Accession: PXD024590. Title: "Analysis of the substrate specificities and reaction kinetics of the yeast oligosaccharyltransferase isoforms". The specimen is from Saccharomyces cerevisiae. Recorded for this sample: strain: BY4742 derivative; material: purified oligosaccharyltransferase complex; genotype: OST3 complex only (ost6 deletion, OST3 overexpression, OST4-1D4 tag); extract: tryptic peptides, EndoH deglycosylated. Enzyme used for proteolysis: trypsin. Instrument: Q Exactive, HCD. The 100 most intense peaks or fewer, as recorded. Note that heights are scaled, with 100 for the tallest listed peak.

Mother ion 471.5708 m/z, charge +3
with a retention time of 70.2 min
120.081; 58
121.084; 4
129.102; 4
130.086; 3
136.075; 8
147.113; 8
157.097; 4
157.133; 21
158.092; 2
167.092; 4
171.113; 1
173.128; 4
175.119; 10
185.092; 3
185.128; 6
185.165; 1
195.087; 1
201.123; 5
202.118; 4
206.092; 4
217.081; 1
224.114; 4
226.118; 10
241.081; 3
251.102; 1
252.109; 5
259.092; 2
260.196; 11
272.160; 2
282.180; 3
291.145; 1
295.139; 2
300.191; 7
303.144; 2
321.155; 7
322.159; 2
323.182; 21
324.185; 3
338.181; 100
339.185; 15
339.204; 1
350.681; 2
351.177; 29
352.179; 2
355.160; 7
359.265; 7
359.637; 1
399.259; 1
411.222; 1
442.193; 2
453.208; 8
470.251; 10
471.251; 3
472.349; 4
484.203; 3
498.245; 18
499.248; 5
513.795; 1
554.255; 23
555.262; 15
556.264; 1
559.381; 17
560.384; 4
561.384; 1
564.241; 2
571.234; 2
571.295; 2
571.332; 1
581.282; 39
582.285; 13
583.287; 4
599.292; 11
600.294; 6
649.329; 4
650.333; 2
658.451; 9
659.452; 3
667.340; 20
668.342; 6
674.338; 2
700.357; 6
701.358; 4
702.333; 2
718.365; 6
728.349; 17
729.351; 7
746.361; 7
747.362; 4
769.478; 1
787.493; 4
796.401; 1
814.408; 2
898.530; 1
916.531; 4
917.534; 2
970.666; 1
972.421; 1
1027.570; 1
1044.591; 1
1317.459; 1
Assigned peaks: y1 +R 175.12, y2 +Y 338.18, y3 +D 453.21, y4 +T 554.26, y5 +L 667.34, y6 +F 814.41, b1 +(+57.02)-H 195.09, b2 +G 252.11, b3 +V 351.18, b4 +F 498.25, b5 +T 599.29, b6 +F 746.36, y1-NH3 158.09, y2-NH3 321.16, y5-H2O 649.33, y6-H2O 796.40, b5-H2O 581.28, b5-H2O^2+ 291.15, b6-H2O 728.35, a1 167.09, a2 224.11, a3 323.18, a4 470.25, a5 571.30, a6 718.37, internal GV-CO 129.10, internal GV 157.10, internal TD 217.08, imm F 120.08, imm Y 136.08, imm F iso1 121.08, y2-NH3 iso1 322.16, a3 iso1 324.19, y2 iso1 339.19, b3 iso1 352.18, a4 iso1 471.25, b4 iso1 499.25, y4 iso1 555.26, y4 iso2 556.26, b5-H2O iso1 582.29, b5-H2O iso2 583.29, b5 iso1 600.29, y5-H2O iso1 650.33, y5 iso1 668.34, b6-H2O iso1 729.35, b6 iso1 747.36
First choice: (+57.02)-HGVFTFLTDYR [possible]; else H(+57.02)GVFTFLTDYR [unlikely]